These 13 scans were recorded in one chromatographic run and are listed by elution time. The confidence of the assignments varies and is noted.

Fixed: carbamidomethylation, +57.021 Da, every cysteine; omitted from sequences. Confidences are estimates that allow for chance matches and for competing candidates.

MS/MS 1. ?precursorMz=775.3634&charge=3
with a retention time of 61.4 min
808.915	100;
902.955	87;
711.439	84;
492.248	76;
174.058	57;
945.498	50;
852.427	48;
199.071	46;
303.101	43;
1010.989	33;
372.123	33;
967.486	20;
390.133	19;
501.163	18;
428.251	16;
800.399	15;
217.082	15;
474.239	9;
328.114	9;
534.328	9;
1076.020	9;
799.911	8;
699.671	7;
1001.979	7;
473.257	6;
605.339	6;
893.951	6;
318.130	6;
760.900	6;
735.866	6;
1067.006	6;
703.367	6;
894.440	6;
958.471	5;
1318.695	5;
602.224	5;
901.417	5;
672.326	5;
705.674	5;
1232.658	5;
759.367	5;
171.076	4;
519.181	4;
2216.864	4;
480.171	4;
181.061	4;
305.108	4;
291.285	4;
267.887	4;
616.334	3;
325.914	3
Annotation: no assignments
Putative peptide: unassigned

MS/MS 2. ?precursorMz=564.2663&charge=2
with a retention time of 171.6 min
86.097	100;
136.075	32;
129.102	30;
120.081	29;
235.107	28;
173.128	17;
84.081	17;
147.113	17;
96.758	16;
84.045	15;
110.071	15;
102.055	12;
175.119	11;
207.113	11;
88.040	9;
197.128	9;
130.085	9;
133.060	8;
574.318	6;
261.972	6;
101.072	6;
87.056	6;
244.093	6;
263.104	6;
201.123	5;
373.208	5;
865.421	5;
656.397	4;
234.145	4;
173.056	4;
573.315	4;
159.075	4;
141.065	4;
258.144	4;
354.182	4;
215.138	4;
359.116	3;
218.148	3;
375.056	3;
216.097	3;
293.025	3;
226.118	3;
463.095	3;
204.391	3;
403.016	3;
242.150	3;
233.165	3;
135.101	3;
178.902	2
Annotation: {"147.113": "y1+", "373.208": "y3+", "573.315": "y5+", "865.421": "y7+", "263.104": "b2+", "129.102": "y1-H2O+", "130.085": "y1-NH3+", "258.144": "y2-H2O+", "88.040": "a1+", "235.107": "a2+", "173.128": "int(LS-CO)", "201.123": "int(LS)", "84.045": "imm(E-H2O)", "84.081": "imm(K-NH3)", "86.097": "imm(L/I)", "102.055": "imm(E)", "120.081": "imm(F)", "136.075": "imm(Y)"}
Putative peptide: DFYELSPEK (tentative, 40%)

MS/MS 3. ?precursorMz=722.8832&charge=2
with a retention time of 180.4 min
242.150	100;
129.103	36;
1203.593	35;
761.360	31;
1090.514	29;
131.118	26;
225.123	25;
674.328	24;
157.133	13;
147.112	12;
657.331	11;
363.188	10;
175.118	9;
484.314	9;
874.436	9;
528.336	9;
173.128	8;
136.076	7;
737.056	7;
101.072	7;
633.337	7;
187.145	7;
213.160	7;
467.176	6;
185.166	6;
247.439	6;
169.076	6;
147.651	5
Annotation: {"147.112": "y1+", "363.188": "y3+", "674.328": "y6+", "761.360": "y7+", "874.436": "y8+", "1090.514": "y10+", "1203.593": "y11+", "242.150": "b2+", "129.103": "y1-H2O+", "657.331": "y12-H2O++", "225.123": "b2-NH3+"}
Putative peptide: LQISEISPDVSEK (fairly confident, 95%)
Intensity explained: 69%

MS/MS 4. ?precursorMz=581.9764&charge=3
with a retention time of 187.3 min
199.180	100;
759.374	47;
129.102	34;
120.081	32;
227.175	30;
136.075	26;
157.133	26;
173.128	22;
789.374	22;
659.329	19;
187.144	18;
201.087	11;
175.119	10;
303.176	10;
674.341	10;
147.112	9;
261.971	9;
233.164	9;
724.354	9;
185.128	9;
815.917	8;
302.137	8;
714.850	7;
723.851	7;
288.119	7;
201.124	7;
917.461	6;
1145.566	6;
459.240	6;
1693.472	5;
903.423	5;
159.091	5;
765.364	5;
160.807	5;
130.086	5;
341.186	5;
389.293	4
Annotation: no assignments
Putative peptide: no reliable match

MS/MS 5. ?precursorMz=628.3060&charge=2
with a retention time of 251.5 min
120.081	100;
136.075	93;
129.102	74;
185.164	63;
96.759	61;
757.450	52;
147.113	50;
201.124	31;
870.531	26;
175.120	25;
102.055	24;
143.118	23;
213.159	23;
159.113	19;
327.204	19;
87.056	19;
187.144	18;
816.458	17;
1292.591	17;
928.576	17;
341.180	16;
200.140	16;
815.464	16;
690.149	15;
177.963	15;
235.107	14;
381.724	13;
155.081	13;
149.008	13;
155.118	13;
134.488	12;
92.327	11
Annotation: no assignments
Putative peptide: no reliable match

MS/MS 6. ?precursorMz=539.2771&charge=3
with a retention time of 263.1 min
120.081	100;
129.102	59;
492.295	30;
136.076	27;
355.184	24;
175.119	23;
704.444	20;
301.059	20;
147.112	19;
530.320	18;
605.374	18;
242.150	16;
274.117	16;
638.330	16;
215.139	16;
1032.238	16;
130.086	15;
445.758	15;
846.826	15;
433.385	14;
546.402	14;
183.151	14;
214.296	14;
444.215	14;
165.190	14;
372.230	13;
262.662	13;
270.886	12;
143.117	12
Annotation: no assignments
Putative peptide: unknown

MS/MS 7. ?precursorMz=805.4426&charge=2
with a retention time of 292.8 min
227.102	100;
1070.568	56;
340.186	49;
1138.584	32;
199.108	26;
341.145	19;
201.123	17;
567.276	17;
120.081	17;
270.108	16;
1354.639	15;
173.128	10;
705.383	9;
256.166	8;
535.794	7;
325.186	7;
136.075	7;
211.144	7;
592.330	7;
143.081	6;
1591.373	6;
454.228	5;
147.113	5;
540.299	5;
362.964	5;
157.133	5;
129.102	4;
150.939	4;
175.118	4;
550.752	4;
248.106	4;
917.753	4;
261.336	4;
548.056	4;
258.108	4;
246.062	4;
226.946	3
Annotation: no assignments
Putative peptide: unassigned

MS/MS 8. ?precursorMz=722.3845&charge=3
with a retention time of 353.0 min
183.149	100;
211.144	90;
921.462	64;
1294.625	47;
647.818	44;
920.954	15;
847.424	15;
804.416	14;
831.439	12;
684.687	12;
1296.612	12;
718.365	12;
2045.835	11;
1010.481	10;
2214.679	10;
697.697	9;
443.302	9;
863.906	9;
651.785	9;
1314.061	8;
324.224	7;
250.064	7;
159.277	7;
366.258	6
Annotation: {"718.365": "y6+", "831.439": "y7+", "1294.625": "y11+", "647.818": "y11++", "847.424": "y16++", "920.954": "y17++", "211.144": "b2+", "324.224": "b3+", "183.149": "a2+", "921.462": "y17++ 13C"}
Putative peptide: IPIFSAAGLPHNDIAAQICR selected as M+1 (fairly confident, 90%)
Intensity explained: 75%

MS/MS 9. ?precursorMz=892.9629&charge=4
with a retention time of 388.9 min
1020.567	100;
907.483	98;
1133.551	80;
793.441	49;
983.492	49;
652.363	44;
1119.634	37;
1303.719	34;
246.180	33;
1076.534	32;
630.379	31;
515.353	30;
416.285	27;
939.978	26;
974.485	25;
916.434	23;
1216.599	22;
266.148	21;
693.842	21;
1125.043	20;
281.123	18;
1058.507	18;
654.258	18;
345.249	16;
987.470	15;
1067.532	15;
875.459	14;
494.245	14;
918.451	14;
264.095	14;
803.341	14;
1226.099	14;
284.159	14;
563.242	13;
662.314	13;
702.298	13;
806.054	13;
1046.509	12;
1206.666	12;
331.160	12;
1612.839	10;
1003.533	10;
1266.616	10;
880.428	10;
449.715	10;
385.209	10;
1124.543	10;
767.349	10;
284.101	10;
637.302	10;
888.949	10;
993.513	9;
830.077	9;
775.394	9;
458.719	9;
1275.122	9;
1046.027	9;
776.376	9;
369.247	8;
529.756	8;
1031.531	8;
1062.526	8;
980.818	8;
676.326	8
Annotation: no assignments
Putative peptide: no peptide assigned

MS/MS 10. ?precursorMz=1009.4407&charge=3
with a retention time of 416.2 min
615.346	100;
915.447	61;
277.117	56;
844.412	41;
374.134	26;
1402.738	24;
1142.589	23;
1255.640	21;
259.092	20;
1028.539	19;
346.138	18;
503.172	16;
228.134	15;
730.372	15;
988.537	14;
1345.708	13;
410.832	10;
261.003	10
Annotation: no assignments
Putative peptide: no confident match

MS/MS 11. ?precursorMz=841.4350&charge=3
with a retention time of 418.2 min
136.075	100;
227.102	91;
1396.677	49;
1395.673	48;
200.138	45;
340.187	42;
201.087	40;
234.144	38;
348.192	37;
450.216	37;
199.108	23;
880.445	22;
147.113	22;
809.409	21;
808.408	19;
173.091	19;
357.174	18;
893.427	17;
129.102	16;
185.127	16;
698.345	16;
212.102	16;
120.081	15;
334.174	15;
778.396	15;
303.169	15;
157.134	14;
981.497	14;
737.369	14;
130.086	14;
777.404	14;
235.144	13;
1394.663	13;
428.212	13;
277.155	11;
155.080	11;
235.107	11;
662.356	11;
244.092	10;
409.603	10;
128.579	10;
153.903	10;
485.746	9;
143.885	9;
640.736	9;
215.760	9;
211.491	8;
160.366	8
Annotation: {"147.113": "y1+", "235.107": "b2+", "348.192": "b3+", "777.404": "b7+", "1395.673": "b12+", "698.345": "b12++", "129.102": "y1-H2O+", "130.086": "y1-NH3+", "120.081": "imm(F)", "1396.677": "b12+ 13C"}
Putative peptide: FSLSVKDWPTFSDSHDALKTLK (tentative, 50%)

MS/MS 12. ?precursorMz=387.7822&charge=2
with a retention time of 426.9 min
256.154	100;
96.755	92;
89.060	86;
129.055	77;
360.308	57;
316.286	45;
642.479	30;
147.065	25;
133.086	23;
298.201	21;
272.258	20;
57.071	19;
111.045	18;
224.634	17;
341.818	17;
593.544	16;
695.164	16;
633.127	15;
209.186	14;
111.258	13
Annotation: no assignments
Putative peptide: no confident match

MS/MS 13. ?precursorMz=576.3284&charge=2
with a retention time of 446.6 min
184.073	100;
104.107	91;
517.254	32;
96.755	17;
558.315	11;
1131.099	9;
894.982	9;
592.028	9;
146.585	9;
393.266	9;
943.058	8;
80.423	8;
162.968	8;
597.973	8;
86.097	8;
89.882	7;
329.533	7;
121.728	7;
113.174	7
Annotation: no assignments
Putative peptide: none found

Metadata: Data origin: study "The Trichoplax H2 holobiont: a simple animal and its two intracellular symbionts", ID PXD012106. Sampled organism(s): Trichoplax sp. H2. Proteins were cut into peptides with trypsin. The instrument in this experiment was Q Exactive; ions were fragmented by HCD.